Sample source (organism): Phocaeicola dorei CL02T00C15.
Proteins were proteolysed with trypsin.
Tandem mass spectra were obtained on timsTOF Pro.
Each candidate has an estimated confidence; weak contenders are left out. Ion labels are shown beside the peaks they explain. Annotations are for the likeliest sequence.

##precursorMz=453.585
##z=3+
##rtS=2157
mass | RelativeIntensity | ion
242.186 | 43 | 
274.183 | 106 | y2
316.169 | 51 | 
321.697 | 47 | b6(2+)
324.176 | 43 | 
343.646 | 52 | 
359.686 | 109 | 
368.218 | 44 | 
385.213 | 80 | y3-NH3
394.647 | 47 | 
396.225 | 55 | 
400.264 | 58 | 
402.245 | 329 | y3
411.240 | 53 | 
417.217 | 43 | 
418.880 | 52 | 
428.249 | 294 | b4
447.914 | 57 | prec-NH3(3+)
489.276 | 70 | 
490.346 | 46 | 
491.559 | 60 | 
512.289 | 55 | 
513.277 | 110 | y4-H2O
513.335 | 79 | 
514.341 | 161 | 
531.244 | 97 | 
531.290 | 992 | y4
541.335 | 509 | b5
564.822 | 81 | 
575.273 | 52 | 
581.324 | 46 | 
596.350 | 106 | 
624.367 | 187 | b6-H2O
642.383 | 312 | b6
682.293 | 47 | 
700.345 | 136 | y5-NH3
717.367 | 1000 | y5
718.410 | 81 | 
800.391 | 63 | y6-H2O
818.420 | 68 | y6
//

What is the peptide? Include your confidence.
KVAEITWEQVR
Reliability: confident, 99%

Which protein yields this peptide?
Large ribosomal subunit protein uL11 (rplK, A0AA95HTA9), residues 96 to 106.

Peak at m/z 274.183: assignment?
Identity of m/z 274.183: y2 - the last 2 residues (VR), charge 1+.